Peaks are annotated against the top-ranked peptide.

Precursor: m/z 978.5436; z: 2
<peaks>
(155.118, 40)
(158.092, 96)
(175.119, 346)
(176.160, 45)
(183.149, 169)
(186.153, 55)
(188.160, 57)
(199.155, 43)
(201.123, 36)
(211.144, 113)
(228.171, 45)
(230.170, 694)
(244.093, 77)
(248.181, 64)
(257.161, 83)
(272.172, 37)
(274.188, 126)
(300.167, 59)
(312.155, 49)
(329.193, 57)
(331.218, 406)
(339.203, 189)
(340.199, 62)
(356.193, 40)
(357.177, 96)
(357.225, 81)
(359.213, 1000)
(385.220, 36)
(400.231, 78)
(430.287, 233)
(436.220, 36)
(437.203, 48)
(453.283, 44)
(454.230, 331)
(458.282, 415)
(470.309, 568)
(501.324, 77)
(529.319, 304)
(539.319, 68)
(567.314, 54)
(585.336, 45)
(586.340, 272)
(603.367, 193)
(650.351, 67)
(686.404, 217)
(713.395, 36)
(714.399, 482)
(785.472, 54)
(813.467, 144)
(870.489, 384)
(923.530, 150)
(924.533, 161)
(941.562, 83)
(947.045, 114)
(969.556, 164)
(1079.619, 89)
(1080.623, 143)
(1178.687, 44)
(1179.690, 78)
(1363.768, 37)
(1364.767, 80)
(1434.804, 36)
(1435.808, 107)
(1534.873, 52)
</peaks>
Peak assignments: 175.119 -> y1, 274.188 -> y2, 359.213 -> b1, 458.282 -> b2, 529.319 -> b3, 586.340 -> b4, 714.399 -> b5, 813.467 -> b6, 870.489 -> b7, 969.556 -> b8, 1179.690 -> b10, 158.092 -> y1-NH3, 257.161 -> y2-NH3, 357.225 -> y3-CH4SO, 470.309 -> y4-CH4SO, 585.336 -> y5-CH4SO, 713.395 -> y6-CH4SO, 923.530 -> y8-CH4SO, 1079.619 -> y10-CH4SO, 1178.687 -> y11-CH4SO, 1363.768 -> y13-CH4SO, 1434.804 -> y14-CH4SO, 331.218 -> a1, 430.287 -> a2, 501.324 -> a3, 686.404 -> a5, 785.472 -> a6, 941.562 -> a8, 183.149 -> internal PL-CO, 211.144 -> internal PL, 244.093 -> internal QD, 339.203 -> internal PLQ, 356.193 -> internal VAGQ, 357.177 -> internal LQD, 454.230 -> internal PLQD, 567.314 -> internal PLQDL, 230.170 -> cleaved tag, 924.533 -> y8-CH4SO M+1
Peptide matches:
1) [+229.1629]-EVAGQVGVPLQDLM[+15.9949]VR - confident, 99%
Modified residues: a TMT 6/10/11-plex tag on the N-terminus and oxidation on M14; Molecular formula: C82[13C]4H147N22[15N]O26S; Mass error: +0.7 ppm; Intensity explained: 82%; Bonds covered: 11 of 15; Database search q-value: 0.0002; From protein: Aspartyl aminopeptidase (Dnpep, A6JW17); Location: 398-413; Protein's organism: Rattus norvegicus; Neutral mass: 1955.073 Da

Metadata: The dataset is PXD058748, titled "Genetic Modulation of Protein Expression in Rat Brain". Species sampled: Rattus norvegicus. The sample: material: whole brain. enzyme=trypsin. Fragment spectra were generated by HCD and measured on Orbitrap Fusion.